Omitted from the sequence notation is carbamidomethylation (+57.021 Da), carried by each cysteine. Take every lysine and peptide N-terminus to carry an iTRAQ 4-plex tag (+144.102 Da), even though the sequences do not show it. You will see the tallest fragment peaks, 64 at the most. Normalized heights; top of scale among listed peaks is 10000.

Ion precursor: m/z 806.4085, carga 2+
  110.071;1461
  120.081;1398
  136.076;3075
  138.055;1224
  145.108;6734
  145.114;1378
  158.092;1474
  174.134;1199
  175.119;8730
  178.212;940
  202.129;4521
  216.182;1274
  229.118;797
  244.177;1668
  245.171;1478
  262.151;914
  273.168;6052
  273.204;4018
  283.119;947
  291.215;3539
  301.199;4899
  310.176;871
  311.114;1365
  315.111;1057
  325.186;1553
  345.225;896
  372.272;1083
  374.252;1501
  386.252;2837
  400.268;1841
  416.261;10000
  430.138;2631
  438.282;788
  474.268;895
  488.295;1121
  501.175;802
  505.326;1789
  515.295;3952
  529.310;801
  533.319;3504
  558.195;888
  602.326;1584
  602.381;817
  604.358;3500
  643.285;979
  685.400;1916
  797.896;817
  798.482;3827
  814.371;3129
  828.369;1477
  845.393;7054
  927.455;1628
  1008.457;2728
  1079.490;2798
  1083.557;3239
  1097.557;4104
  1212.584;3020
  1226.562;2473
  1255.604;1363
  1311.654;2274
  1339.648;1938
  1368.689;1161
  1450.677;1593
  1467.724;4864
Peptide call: QLFAYPGCDAGIR - confident
Species: Mus musculus
Neutral mass: 1610.802 Da
Order not fixed by the main ion series: P6-D9, G11-I12
Peaks accounted for:
ion	m/z
y1 +R	175.12
y3 +GI	345.23
y4 +A	416.26
y8	845.39
y9 +Y	1008.46
y10 +A	1079.49
y11 +F	1226.56
y12 +L	1339.65
b1 +Q	273.17
b2 +L	386.25
b3 +F	533.32
b4 +A	604.36
y1-NH3	158.09
y8-NH3	828.37
a1	245.17
a3	505.33
prec-NH3++	797.90
internal-PGC	315.11
internal-PGCD	430.14
internal-PGCDA	501.18
internal-PGCDAG	558.20
F immonium	120.08
Y immonium	136.08
whole tag	145.11

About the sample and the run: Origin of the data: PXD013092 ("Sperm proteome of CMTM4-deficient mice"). The analysed material came from Mus musculus. Experimental condition: material: sperm; itraq mix: Cmtm4 knockout and wild type. Digested with trypsin. Source instrument: Q Exactive.